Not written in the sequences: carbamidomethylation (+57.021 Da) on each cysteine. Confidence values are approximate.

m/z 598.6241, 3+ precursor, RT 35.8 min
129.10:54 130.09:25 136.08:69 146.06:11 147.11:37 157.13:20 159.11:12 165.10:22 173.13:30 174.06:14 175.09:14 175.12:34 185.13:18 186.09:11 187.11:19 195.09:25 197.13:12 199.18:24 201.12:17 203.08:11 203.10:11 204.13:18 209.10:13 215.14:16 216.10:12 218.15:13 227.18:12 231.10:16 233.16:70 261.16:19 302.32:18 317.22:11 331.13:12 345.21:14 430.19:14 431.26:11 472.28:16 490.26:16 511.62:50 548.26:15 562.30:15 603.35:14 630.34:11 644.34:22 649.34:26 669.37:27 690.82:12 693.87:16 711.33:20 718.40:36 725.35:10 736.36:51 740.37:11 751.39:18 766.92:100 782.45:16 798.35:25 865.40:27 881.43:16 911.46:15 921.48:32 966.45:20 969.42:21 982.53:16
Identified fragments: {"129.10": "y1-H2O+", "736.36": "y7+", "147.11": "y1+", "865.40": "y8+", "649.34": "y6+", "130.09": "y1-NH3+", "966.45": "y9+", "187.11": "b2+", "204.13": "y2+", "911.46": "b9-H2O+", "562.30": "y5+", "430.19": "b4+", "159.11": "y3++", "331.13": "int SQD", "317.22": "y3+", "431.26": "y4+", "740.37": "y14++"}
Best match: VSQDVEGLTESSMNLGK [very strong]
Calculated monoisotopic mass: 1792.8513 Da
Error: -0.5 ppm
Bond coverage: 12 of 16
Source protein: Aminoacyl-histidine dipeptidase (QR46_4897, A0A132NM51)
Protein positions: 351-367

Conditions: Material from Giardia duodenalis assemblage B was analysed. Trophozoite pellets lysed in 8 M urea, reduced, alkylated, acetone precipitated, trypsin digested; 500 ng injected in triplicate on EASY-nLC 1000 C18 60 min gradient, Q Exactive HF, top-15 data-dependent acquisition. Sample conditions: strain: WBC6; material: trophozoites; genotype: wild type (untransfected); medium: modified TYI-S-33. Proteolysis was carried out with trypsin. Mass spectrometer Q Exactive HF, fragmentation HCD.